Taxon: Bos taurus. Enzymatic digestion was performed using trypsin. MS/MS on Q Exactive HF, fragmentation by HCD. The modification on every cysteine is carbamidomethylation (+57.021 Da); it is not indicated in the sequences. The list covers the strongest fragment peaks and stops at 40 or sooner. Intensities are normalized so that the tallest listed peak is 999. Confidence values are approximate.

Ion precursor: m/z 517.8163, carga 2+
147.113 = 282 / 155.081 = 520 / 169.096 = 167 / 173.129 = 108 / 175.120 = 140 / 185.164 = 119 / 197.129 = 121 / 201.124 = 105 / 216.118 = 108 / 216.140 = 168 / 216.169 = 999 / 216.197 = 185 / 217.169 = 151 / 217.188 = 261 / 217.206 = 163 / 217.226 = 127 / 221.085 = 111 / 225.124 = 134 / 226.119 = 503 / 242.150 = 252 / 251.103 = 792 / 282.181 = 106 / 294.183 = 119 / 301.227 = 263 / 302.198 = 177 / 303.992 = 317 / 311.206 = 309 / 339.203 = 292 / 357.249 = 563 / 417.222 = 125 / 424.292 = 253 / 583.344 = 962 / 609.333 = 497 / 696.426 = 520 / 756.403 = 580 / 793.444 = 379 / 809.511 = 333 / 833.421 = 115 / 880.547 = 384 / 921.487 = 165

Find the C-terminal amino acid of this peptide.
Residue: lysine (K).

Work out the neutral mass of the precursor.
Mass (neutral) 1033.618 Da, computed as (m/z − 1.00728) × 2.

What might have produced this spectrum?
1. GPALLPEPLK [0.99]

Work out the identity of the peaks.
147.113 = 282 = y1 / 155.081 = 520 = b2 / 169.096 = 167 = ? / 173.129 = 108 = ? / 175.120 = 140 = ? / 185.164 = 119 = ? / 197.129 = 121 = ? / 201.124 = 105 = ? / 216.118 = 108 = ? / 216.140 = 168 = ? / 216.169 = 999 = ? / 216.197 = 185 = ? / 217.169 = 151 = ? / 217.188 = 261 = ? / 217.206 = 163 = ? / 217.226 = 127 = ? / 221.085 = 111 = ? / 225.124 = 134 = ? / 226.119 = 503 = b3 / 242.150 = 252 = ? / 251.103 = 792 = ? / 282.181 = 106 = int PAL / 294.183 = 119 = ? / 301.227 = 263 = ? / 302.198 = 177 = ? / 303.992 = 317 = ? / 311.206 = 309 = a4 / 339.203 = 292 = b4 / 357.249 = 563 = y3 / 417.222 = 125 = ? / 424.292 = 253 = ? / 583.344 = 962 = y5 / 609.333 = 497 = ? / 696.426 = 520 = y6 / 756.403 = 580 = ? / 793.444 = 379 = ? / 809.511 = 333 = y7 / 833.421 = 115 = ? / 880.547 = 384 = y8 / 921.487 = 165 = ?

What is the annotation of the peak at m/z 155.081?
m/z 155.081 corresponds to b2, i.e. the first 2 residues (GP), charge 1+.

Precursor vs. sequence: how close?
The computed m/z is 517.8159; the error is therefore +0.8 ppm.

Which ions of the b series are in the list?
b2, b3 and b4.

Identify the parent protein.
Synaptojanin-1 (SYNJ1, O18964), residues 1218 to 1227.